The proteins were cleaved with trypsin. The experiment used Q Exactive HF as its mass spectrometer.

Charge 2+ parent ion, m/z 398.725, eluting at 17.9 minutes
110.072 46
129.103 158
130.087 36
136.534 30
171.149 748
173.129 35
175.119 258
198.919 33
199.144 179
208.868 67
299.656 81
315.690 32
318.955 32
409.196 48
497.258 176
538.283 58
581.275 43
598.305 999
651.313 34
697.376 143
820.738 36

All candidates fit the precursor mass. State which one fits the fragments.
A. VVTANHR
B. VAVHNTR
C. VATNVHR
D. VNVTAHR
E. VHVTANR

A fits best.

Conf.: 99%
Fragment ions: 110.072 -> imm(H), 171.149 -> a2, 175.119 -> y1, 199.144 -> b2, 299.656 -> y5(2+), 409.196 -> y3-NH3, 497.258 -> y4, 581.275 -> y5-NH3, 598.305 -> y5, 697.376 -> y6